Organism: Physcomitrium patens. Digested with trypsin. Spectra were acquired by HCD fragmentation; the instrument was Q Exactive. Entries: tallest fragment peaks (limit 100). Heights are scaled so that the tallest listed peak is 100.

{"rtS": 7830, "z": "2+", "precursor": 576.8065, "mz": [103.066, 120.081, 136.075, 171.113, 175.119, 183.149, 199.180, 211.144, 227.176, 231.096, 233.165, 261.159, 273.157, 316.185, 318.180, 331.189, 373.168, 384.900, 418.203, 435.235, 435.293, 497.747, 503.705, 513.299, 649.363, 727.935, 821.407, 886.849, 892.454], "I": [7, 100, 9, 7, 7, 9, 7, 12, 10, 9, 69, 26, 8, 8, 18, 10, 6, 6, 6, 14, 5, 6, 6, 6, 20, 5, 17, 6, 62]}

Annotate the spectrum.
175.119 (y1+); 435.235 (y3+); 649.363 (y5+); 821.407 (y7+); 892.454 (y8+); 261.159 (b2+); 418.203 (y3-NH3+); 316.185 (y5-H2O++); 233.165 (a2+); 120.081 (immonium F); 136.075 (immonium Y)

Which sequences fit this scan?
1. FLAGDLTPYR | 99%

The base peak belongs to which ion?
m/z 120.081 is assigned as immonium F, that is, the immonium ion of phenylalanine.

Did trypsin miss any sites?
It has none.

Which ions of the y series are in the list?
y1, y3, y5, y7 and y8.